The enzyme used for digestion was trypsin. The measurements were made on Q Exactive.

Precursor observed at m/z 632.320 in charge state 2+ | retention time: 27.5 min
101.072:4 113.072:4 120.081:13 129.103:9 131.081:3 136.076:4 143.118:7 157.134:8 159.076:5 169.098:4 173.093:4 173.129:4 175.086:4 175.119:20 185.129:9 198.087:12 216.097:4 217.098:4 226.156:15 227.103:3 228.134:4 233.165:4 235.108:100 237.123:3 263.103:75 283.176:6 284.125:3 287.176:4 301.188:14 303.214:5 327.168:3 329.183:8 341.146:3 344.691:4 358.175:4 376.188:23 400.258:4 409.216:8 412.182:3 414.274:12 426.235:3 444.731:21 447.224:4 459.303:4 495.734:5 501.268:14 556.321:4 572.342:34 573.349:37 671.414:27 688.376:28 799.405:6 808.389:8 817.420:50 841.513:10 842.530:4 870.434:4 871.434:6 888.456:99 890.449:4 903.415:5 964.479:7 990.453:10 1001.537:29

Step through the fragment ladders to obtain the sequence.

The neutral mass of the precursor (m/z 632.320, 2+) is 1262.625 Da.

y series, read from the C-terminus, beginning at water plus a proton (19.018):
y1 175.119: +156.101 = R
y2 303.214: +128.095 = K
y ion 459.303: +156.089 = possibly R, or G + V (order not shown)
y ion 573.349: +114.046 = N
y ion 688.376: +115.027 = D
y ion 817.420: +129.044 = E
y ion 888.456: +71.036 = A
y ion 1001.537: +113.081 = L/I
Between the last y ion and the whole peptide (MH+): 262.10 = possibly D + F, or M + M (order not shown)

With a proton (1.007) as the starting point, the b ladder from the N-terminus reads:
b2 263.103: +262.096 = possibly D + F, or M + M (order not shown)
b3 376.188: +113.085 = L/I
b4 447.224: +71.036 = A

Reading, N- to C-terminus: [262.096 Da]LAEDN[156.089 Da]KR (unresolved stretches are given as masses). I and L are not distinguished.

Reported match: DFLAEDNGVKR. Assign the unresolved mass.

DF weighs 262.095, for the gap of 262.096.
GV weighs 156.090, for the gap of 156.089.
Total: 1262.626 Da calculated, 1262.625 Da from the precursor.

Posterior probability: 99%
Peak labels: 120.081 immonium F, 157.134 internal LA-CO, 175.119 y1, 185.129 internal LA, 235.108 a2, 263.103 b2, 287.176 y5^2+, 303.214 y2, 344.691 y6^2+, 358.175 b3-H2O, 376.188 b3, 409.216 y7^2+, 444.731 y8^2+, 447.224 b4, 459.303 y4, 501.268 y9^2+, 556.321 y5-NH3, 573.349 y5, 688.376 y6, 799.405 y7-H2O, 817.420 y7, 871.434 y8-NH3, 888.456 y8, 1001.537 y9